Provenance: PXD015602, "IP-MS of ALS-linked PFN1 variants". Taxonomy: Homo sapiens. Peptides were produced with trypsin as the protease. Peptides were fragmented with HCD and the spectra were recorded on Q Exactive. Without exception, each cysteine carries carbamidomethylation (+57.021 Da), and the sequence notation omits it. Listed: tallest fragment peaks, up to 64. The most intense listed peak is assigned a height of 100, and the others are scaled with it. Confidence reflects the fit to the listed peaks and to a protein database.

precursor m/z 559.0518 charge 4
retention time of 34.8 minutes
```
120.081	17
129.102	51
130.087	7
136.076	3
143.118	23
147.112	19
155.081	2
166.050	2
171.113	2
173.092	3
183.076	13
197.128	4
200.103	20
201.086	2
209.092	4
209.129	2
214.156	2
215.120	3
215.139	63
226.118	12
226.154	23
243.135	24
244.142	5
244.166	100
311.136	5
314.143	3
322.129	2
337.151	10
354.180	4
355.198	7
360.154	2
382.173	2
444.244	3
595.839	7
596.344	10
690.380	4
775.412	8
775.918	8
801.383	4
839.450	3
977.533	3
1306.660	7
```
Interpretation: IEAQNKPFDAKTSVFVVDPK - fairly high
Calculated mass: 2232.1790 Da; Mass error: -0.4 ppm; Bonds covered: 6 of 19; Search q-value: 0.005; Precursor neutral mass: 2232.178 Da
Peak assignments:
```
120.081	17 <imm. F>
129.102	51 <y1-18>
130.087	7 <y1-17>
136.076	3 <?>
143.118	23 <?>
147.112	19 <y1>
155.081	2 <?>
166.050	2 <?>
171.113	2 <?>
173.092	3 <int. EA-28>
183.076	13 <int. EA-18>
197.128	4 <?>
200.103	20 <int. AQ>
201.086	2 <int. EA>
209.092	4 <?>
209.129	2 <?>
214.156	2 <?>
215.120	3 <?>
215.139	63 <a2>
226.118	12 <?>
226.154	23 <y2-18>
243.135	24 <b2>
244.142	5 <?>
244.166	100 <y2>
311.136	5 <?>
314.143	3 <int. AQN>
322.129	2 <?>
337.151	10 <?>
354.180	4 <?>
355.198	7 <?>
360.154	2 <int. PFD>
382.173	2 <?>
444.244	3 <?>
595.839	7 <y11^2>
596.344	10 <y11^2 isotope>
690.380	4 <?>
775.412	8 <y14^2>
775.918	8 <y14^2 isotope>
801.383	4 <?>
839.450	3 <y15^2>
977.533	3 <?>
1306.660	7 <?>
```